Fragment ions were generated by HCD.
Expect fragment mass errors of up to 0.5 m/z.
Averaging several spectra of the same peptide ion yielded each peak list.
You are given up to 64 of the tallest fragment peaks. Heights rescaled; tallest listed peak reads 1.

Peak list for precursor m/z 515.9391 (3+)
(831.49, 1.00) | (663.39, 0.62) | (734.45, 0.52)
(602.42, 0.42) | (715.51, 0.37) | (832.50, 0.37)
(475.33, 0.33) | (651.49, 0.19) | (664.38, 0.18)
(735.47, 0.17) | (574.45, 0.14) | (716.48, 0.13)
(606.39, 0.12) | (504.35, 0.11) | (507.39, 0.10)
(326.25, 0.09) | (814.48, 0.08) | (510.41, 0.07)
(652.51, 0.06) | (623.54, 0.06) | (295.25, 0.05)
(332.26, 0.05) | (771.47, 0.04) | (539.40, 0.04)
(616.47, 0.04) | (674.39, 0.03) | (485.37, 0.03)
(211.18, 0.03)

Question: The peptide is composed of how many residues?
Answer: Peptide length = 14 residues.

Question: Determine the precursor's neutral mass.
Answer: Using (m/z − 1.00728) × 3, the mass is 1544.795 Da.

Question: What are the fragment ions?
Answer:
| m/z | ion |
|---|---|
| 475.33 | y3 +YHR |
| 606.39 | y4 +M |
| 663.39 | y5 +G |
| 332.26 | y5++ |
| 734.45 | y6 +A |
| 831.49 | y7 +P |
| 602.42 | b6 |
| 715.51 | b7 +L |
| 295.25 | y2-NH3 |
| 814.48 | y7-NH3 |
| 485.37 | b5-H2O |
| 574.45 | a6 |
| 664.38 | y5 M+1 |
| 716.48 | b7 M+1 |
| 735.47 | y6 M+1 |
| 832.50 | y7 M+1 |

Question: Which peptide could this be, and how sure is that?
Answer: KGGM[Oxidation]IVLPAGMYHR 99%

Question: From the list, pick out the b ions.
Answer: b6 and b7.